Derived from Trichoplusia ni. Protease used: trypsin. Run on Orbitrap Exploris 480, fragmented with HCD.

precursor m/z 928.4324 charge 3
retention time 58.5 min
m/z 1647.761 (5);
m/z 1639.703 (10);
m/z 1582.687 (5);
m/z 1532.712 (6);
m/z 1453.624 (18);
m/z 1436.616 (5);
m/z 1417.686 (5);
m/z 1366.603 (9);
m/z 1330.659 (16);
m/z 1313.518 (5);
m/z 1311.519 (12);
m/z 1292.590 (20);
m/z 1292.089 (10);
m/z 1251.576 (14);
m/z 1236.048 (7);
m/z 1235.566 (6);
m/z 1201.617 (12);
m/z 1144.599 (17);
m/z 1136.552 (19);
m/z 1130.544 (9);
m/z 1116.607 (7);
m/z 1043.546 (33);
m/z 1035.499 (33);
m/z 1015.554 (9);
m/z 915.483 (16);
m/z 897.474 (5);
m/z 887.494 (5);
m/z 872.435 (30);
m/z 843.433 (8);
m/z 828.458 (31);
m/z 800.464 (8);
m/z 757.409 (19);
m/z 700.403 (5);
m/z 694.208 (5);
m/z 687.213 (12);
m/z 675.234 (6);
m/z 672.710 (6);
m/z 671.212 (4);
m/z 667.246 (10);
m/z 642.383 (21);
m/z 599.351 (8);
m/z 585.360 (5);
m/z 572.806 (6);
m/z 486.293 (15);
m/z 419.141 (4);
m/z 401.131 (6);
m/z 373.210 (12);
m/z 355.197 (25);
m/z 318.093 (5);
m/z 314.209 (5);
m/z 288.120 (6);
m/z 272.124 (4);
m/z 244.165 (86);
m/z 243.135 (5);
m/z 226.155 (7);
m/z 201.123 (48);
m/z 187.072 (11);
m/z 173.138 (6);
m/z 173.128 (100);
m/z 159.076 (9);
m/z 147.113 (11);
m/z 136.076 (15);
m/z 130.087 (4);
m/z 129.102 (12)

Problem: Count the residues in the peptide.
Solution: Length: 25 residues.

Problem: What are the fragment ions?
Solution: [(147.113, "y1 +K"), (244.165, "y2 +P"), (373.210, "y3 +E"), (486.293, "y4 +L"), (585.360, "y5 +V"), (642.383, "y6 +G"), (757.409, "y7 +D"), (872.435, "y8 +D"), (1035.499, "y9 +Y"), (1136.552, "y10 +T"), (1251.576, "y11 +D"), (1366.603, "y12 +D"), (1453.624, "y13 +S"), (1582.687, "y14 +E"), (1639.703, "y15 +G"), (1292.089, "y23²⁺"), (201.123, "b2 +TV"), (314.209, "b3 +L"), (599.351, "b5 +ER"), (700.403, "b6 +T"), (828.458, "b7 +Q"), (915.483, "b8 +S"), (1043.546, "b9 +Q"), (1144.599, "b10 +T"), (572.806, "b10²⁺"), (1201.617, "b11 +G"), (1330.659, "b12 +E"), (1417.686, "b13 +S"), (1532.712, "b14 +D"), (1647.761, "b15 +D"), (129.102, "y1-H2O"), (130.087, "y1-NH3"), (226.155, "y2-H2O"), (355.197, "y3-H2O"), (1436.616, "y13-NH3"), (897.474, "b8-H2O"), (173.128, "a2"), (800.464, "a7"), (887.494, "a8"), (1015.554, "a9"), (1116.607, "a10"), (159.076, "internal TG"), (187.072, "internal GE"), (243.135, "internal LE"), (272.124, "internal DGV"), (288.120, "internal TGE"), (318.093, "internal SDD"), (419.141, "internal SDDT"), (136.076, "imm(Y)"), (1292.590, "y23²⁺ M+1")]

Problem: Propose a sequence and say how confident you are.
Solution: TVLERTQSQTGESDDTYDDGVLEPK, 99%

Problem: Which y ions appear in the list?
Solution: y1, y2, y3, y4, y5, y6, y7, y8, y9, y10, y11, y12, y13, y14, y15 and y23.